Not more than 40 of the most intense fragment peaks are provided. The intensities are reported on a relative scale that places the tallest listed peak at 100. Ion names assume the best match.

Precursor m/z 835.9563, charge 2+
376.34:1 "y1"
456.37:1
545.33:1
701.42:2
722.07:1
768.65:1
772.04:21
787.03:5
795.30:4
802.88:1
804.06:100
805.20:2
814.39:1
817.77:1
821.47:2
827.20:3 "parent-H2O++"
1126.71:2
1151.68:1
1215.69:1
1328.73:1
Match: (tmt)-LIGM(ox)NC(cam)TLM(ox)K(tmt) 90%
Modified residues: a TMT 6/10/11-plex tag on the N-terminus, oxidation on M4, carbamidomethylation on C6, oxidation on M9 and a TMT 6/10/11-plex tag on K10; Formula: C65[13C]8H129N15[15N]2O20S3; Monoisotopic mass: 1669.8971 Da; Precursor error: +0.6 ppm; Bond coverage: 1 of 9; Precursor neutral mass: 1669.898 Da

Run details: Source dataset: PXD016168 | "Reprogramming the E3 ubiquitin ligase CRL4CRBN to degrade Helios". This sample is of Homo sapiens origin. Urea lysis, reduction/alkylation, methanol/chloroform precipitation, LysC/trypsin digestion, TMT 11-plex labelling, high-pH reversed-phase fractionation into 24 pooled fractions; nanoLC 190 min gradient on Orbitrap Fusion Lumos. Sample details: run type: fraction series; strain: Jurkat; material: cells; health: T-cell acute lymphoblastic leukemia cell line; time: 4 hours; tmt channels: vehicle (DMSO) x3, ALV1 1 µM, ALV2 1 µM; fraction: 16. Enzyme: trypsin. The fragmentation method was CID, and the measurements were made on Orbitrap Fusion Lumos. Fragment tolerance: 0.5 m/z.